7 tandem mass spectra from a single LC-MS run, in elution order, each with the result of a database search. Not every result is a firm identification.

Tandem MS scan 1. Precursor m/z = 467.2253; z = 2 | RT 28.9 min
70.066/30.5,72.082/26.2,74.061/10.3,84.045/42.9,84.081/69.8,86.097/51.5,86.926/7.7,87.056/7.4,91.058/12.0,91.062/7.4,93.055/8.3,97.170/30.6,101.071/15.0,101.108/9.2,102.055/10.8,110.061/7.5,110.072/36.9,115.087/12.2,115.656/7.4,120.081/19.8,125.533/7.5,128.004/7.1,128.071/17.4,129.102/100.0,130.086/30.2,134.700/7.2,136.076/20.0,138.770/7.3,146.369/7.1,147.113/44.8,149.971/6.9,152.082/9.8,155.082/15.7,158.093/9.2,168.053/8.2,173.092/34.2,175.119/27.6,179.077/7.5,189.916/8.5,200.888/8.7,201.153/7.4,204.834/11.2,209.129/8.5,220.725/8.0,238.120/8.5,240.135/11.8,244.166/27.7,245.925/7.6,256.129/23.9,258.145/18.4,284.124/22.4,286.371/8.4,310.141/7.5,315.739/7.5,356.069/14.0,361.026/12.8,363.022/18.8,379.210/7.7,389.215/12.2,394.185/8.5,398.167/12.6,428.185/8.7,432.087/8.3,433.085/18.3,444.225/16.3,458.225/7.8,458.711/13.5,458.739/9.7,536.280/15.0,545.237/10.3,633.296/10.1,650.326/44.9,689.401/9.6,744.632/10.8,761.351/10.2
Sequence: (+26.02)-EQNFNQK
Posterior probability: 0.90
What each peak is: 84.045 = immonium E-H2O | 84.081 = immonium K-NH3 | 87.056 = immonium N | 101.071 = immonium Q | 101.108 = immonium K | 102.055 = immonium E | 120.081 = immonium F | 128.071 = a1 | 129.102 = y1-H2O | 130.086 = y1-NH3 | 147.113 = y1 | 256.129 = a2 | 258.145 = y2-NH3 | 284.124 = b2 | 389.215 = y3 | 398.167 = b3 | 458.711 = p-NH3(2+) | 536.280 = y4 | 545.237 = b4 | 633.296 = y5-NH3 | 650.326 = y5 | 761.351 = y6-NH3

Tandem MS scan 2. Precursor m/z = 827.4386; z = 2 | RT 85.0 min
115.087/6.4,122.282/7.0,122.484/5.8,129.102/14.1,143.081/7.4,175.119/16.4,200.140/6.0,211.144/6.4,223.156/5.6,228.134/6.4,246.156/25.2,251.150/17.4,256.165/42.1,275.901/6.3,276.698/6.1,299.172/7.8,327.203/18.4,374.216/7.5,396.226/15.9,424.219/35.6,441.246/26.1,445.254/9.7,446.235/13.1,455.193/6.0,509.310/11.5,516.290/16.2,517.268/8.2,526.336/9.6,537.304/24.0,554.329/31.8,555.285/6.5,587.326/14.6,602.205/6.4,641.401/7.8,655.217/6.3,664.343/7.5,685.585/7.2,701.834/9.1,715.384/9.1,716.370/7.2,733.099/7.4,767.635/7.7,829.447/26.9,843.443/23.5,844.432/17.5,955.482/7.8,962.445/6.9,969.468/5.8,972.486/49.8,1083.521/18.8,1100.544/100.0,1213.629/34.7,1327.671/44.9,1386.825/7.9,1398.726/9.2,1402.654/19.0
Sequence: AALANIQQ(+0.98)QQAAAQAR
Posterior probability: 0.50
Runners-up: AALANIQQQ(+0.98)QAAAQAR [0.25]; AALANIQQQQ(+0.98)AAAQAR [0.20]
These differ only in where the modification sits.
What each peak is, assuming the first: 115.087 = a2 | 143.081 = b2 | 175.119 = y1 | 200.140 = int. NI-CO | 228.134 = int. NI | 246.156 = y2 | 256.165 = b3 | 299.172 = int. LAN | 327.203 = b4 | 374.216 = y3 | 424.219 = b5-NH3 | 441.246 = b5 | 445.254 = y4 | 516.290 = y5 | 526.336 = a6 | 537.304 = b6-NH3 | 554.329 = b6 | 587.326 = y6 | 664.343 = y12(2+) | 715.384 = y7 | 843.443 = y8 | 972.486 = y9 | 1083.521 = y10-NH3 | 1100.544 = y10 | 1213.629 = y11 | 1327.671 = y12

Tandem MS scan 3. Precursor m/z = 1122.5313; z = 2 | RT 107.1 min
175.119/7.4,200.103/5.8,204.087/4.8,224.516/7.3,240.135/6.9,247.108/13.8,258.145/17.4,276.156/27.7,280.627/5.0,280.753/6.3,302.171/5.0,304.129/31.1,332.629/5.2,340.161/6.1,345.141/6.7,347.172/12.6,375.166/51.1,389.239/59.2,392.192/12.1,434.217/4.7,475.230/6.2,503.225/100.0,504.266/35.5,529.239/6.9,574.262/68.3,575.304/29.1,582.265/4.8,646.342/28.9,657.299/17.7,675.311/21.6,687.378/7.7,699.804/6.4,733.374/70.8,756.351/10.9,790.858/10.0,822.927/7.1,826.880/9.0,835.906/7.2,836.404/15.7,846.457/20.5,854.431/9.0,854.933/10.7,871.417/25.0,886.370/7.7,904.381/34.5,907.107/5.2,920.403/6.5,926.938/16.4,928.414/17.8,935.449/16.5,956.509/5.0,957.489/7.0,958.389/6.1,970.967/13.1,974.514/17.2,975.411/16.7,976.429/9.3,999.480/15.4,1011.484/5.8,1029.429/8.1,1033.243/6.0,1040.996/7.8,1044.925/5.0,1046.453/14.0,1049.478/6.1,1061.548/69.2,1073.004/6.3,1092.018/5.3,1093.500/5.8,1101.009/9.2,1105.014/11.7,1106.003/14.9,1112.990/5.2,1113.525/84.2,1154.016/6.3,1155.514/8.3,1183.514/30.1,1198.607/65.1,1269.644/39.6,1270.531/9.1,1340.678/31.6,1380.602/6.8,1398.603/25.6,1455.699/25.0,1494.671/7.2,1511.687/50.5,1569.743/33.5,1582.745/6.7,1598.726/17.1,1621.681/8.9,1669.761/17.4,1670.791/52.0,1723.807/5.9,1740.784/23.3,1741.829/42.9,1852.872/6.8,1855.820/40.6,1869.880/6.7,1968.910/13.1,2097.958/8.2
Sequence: (+26.02)-YGGAQATNDAAHSQISAADLEK
Posterior probability: 0.35
Runners-up: none of these [0.65]
What each peak is: 200.103 = int. AQ | 247.108 = b2 | 258.145 = y2-H2O | 276.156 = y2 | 304.129 = b3 | 345.141 = int. SAAD | 347.172 = a4 | 375.166 = b4 | 389.239 = y3 | 475.230 = a5 | 503.225 = b5 | 504.266 = y4 | 574.262 = b6 | 575.304 = y5 | 646.342 = y6 | 657.299 = b7-H2O | 675.311 = b7 | 699.804 = b14(2+) | 733.374 = y7 | 756.351 = b15(2+) | 790.858 = b16-H2O(2+) | 835.906 = y16(2+) | 846.457 = y8 | 871.417 = y17(2+) | 886.370 = b9-H2O | 904.381 = b9 | 926.938 = y18-NH3(2+) | 928.414 = b19(2+) | 935.449 = y18(2+) | 956.509 = y9-H2O | 957.489 = y9-NH3 | 958.389 = b10-NH3 | 970.967 = y19(2+) | 974.514 = y9 | 975.411 = b10 | 999.480 = y20(2+) | 1029.429 = b11-NH3 | 1046.453 = b11 | 1049.478 = b21(2+) | 1061.548 = y10 | 1113.525 = p-H2O(2+) | 1155.514 = a12 | 1183.514 = b12 | 1198.607 = y11 | 1269.644 = y12 | 1340.678 = y13 | 1380.602 = b14-H2O | 1398.603 = b14 | 1455.699 = y14 | 1494.671 = b15-NH3 | 1511.687 = b15 | 1569.743 = y15 | 1598.726 = b16 | 1669.761 = b17 | 1670.791 = y16 | 1740.784 = b18 | 1741.829 = y17 | 1852.872 = y18-NH3 | 1855.820 = b19 | 1869.880 = y18 | 1968.910 = b20 | 2097.958 = b21

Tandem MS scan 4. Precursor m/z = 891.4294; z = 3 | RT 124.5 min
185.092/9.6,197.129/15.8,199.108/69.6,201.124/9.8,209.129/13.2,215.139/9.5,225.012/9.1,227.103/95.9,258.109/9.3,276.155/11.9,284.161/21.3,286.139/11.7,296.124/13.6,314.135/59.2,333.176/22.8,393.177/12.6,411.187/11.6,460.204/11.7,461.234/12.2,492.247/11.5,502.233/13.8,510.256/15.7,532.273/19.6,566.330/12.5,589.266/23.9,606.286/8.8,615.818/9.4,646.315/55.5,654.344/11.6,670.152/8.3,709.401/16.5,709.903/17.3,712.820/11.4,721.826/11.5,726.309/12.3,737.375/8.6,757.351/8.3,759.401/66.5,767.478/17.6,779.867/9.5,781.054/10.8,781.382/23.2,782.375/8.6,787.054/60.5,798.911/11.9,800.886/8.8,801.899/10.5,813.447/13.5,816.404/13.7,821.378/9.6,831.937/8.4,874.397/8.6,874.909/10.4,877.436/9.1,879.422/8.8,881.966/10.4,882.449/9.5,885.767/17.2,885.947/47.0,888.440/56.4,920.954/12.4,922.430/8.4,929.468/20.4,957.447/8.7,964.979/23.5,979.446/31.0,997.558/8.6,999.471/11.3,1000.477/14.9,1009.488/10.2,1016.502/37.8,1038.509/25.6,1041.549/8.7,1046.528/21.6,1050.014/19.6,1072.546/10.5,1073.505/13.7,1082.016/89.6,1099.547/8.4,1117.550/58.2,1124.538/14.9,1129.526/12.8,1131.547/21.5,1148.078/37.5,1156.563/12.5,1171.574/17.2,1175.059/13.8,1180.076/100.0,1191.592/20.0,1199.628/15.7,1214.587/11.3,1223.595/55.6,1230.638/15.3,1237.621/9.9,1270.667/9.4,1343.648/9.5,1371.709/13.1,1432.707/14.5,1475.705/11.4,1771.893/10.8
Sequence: (+26.02)-EASPVSM(+15.99)ASPAKDELTQEINAQGEK
Posterior probability: 0.85
Runners-up: none of these [0.15]
What each peak is: 185.092 = int. SP | 197.129 = int. PV | 199.108 = a2 | 215.139 = int. LT | 227.103 = b2 | 258.109 = int. QE | 276.155 = y2 | 284.161 = int. SPV | 286.139 = a3 | 296.124 = b3-H2O | 314.135 = b3 | 333.176 = y3 | 393.177 = b4-H2O | 411.187 = b4 | 461.234 = y4 | 492.247 = b5-H2O | 502.233 = int. PVSM(+15.99)A | 510.256 = b5 | 532.273 = y5 | 589.266 = int. PVSM(+15.99)AS | 615.818 = y11(2+) | 646.315 = y6 | 654.344 = int. PAKDEL | 712.820 = b14-H2O(2+) | 721.826 = b14(2+) | 726.309 = b7-H2O | 759.401 = y7 | 787.054 = y22(3+) | 801.899 = y14(2+) | 877.436 = y16-NH3(2+) | 885.947 = y16(2+) | 888.440 = y8 | 920.954 = y17-NH3(2+) | 929.468 = y17(2+) | 957.447 = b18(2+) | 964.979 = y18(2+) | 999.471 = y9-NH3 | 1016.502 = y9 | 1038.509 = y19(2+) | 1050.014 = y20-CH4SO(2+) | 1073.505 = y20-NH3(2+) | 1082.016 = y20(2+) | 1099.547 = y10-H2O | 1117.550 = y10 | 1131.547 = y21(2+) | 1148.078 = y22-CH4SO(2+) | 1171.574 = y22-NH3(2+) | 1180.076 = y22(2+) | 1191.592 = y23-CH4SO(2+) | 1214.587 = y23-H2O(2+) | 1223.595 = y23(2+) | 1230.638 = y11

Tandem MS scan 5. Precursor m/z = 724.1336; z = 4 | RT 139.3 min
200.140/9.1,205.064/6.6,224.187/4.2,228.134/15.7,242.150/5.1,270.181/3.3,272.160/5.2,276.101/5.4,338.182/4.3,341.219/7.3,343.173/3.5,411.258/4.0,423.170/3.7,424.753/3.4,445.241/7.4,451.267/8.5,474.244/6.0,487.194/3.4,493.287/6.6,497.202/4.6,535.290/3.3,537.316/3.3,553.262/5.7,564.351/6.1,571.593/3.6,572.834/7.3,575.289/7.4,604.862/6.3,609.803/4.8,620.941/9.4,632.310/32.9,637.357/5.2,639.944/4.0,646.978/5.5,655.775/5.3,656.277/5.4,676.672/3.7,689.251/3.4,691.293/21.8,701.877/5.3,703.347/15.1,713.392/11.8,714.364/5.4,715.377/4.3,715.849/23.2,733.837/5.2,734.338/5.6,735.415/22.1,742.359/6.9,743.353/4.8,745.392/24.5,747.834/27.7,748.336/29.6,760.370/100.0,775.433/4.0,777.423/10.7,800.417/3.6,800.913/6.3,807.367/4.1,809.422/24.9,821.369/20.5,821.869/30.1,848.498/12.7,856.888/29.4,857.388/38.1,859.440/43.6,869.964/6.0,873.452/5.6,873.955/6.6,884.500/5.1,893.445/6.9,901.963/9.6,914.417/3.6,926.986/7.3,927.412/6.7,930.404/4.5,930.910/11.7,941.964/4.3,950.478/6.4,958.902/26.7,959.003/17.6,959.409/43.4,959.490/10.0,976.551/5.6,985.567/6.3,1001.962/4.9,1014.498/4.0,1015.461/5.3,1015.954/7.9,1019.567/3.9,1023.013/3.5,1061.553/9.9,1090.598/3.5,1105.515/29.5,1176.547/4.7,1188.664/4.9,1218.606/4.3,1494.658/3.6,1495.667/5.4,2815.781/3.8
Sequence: VTHLLGNIQNGQQSEEARQM(+15.99)AAVLLR with an M+1 precursor
Posterior probability: 0.98
What each peak is: 338.182 = b3 | 424.753 = b8(2+) | 451.267 = b4 | 537.316 = y9(2+) | 564.351 = b5 | 572.834 = y10(2+) | 637.357 = y11(2+) | 701.877 = y12(2+) | 713.392 = y13-CH4SO(2+) | 735.415 = b7 | 745.392 = y13(2+) | 777.423 = y14-CH4SO(2+) | 800.417 = y14-H2O(2+) | 800.913 = y14-NH3(2+) | 809.422 = y14(2+) | 848.498 = b8 | 869.964 = y16-CH4SO(2+) | 873.452 = y15(2+) | 873.955 = y15(2+)+i | 893.445 = y16-NH3(2+) | 901.963 = y16(2+) | 950.478 = y17-NH3(2+) | 976.551 = b9 | 1014.498 = y18-NH3(2+) | 1023.013 = y18(2+) | 1090.598 = b10

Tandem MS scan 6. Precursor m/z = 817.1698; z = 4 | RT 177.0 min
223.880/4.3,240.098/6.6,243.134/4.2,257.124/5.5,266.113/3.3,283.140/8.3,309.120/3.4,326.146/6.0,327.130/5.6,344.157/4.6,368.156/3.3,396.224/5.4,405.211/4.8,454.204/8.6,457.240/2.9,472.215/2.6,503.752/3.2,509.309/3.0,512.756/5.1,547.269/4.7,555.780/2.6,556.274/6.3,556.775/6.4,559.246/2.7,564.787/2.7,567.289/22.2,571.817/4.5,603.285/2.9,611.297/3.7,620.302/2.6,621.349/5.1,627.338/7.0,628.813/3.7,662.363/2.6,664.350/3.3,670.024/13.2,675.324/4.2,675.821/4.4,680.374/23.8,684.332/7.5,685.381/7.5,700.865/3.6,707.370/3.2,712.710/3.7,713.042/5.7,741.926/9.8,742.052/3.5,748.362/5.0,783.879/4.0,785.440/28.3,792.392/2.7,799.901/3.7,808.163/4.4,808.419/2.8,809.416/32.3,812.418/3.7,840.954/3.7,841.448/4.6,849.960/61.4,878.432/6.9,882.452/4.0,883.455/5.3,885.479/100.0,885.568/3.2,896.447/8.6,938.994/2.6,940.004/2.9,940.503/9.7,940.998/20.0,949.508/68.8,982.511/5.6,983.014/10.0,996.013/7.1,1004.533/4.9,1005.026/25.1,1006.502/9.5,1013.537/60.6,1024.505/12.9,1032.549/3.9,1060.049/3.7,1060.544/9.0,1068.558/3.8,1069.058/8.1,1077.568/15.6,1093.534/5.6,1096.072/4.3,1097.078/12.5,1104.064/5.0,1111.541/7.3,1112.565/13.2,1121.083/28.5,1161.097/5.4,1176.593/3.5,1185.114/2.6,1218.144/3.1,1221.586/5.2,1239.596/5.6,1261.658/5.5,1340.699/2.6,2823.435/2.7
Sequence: TSHQLLESQSQQQAESLQVAERELQQLR with an M+1 precursor
Posterior probability: 0.99
What each peak is: 243.134 = int. LE | 257.124 = int. QQ | 326.146 = b3 | 344.157 = int. QSQ | 405.211 = b7(2+) | 454.204 = b4 | 472.215 = int. QSQQ | 503.752 = b9-H2O(2+) | 512.756 = b9(2+) | 547.269 = b10-H2O(2+) | 556.274 = b10(2+) | 556.775 = b10(2+)+i | 567.289 = b5 | 571.817 = y9(2+) | 611.297 = b11-H2O(2+) | 620.302 = b11(2+) | 621.349 = y10(2+) | 662.363 = b6-H2O | 675.324 = b12-H2O(2+) | 675.821 = b12-NH3(2+) | 680.374 = b6 | 684.332 = b12(2+) | 685.381 = y11(2+) | 741.926 = y12(2+) | 748.362 = b13(2+) | 783.879 = b14(2+) | 785.440 = y13(2+) | 792.392 = b7-NH3 | 809.416 = b7 | 812.418 = p-H2O(4+) | 840.954 = y14-H2O(2+) | 841.448 = y14-NH3(2+) | 849.960 = y14(2+) | 878.432 = b8-H2O | 885.479 = y15(2+) | 896.447 = b8 | 940.503 = y16-H2O(2+) | 940.998 = y16-NH3(2+) | 949.508 = y16(2+) | 1004.533 = y17-H2O(2+) | 1005.026 = y17-NH3(2+) | 1006.502 = b9-H2O | 1013.537 = y17(2+) | 1024.505 = b9 | 1068.558 = y18-H2O(2+) | 1069.058 = y18-NH3(2+) | 1077.568 = y18(2+) | 1093.534 = b10-H2O | 1111.541 = b10 | 1112.565 = y19-NH3(2+) | 1121.083 = y19(2+) | 1176.593 = y20-NH3(2+) | 1185.114 = y20(2+) | 1221.586 = b11-H2O | 1239.596 = b11

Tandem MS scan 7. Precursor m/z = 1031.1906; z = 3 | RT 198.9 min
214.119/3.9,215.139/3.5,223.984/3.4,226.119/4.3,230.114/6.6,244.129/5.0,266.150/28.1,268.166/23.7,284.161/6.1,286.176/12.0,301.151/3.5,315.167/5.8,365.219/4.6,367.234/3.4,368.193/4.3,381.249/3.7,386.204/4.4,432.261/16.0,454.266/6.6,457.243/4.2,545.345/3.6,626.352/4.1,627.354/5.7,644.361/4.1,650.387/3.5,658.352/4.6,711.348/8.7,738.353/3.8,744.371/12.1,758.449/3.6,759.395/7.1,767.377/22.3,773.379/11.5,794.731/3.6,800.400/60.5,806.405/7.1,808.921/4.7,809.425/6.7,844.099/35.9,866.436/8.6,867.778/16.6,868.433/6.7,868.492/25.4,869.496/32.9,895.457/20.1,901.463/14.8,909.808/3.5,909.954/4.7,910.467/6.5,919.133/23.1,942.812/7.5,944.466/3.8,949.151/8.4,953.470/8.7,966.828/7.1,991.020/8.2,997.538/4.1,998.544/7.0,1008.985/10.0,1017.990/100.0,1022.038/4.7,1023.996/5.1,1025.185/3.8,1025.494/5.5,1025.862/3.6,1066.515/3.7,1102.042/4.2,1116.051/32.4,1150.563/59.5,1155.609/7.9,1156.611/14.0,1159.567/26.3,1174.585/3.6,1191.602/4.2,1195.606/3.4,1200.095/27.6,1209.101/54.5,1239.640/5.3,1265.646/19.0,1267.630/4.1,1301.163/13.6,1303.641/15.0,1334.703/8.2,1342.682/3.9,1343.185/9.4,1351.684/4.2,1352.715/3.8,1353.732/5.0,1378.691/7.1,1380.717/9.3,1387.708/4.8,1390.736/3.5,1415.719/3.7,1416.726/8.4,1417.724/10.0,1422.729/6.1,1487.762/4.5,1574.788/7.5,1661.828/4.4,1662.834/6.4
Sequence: none found

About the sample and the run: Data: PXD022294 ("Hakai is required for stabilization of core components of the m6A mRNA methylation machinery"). The specimen is from Drosophila melanogaster. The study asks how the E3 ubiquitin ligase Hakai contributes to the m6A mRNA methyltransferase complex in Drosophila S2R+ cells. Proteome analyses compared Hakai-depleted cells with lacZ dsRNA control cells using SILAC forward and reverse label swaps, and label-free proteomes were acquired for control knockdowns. Sample details: strain: S2R+; material: cells; genotype: control knockdown (lacZ dsRNA). Proteins were subjected to digestion with trypsin. The instrument was Q Exactive Plus, and the fragmentation method was HCD.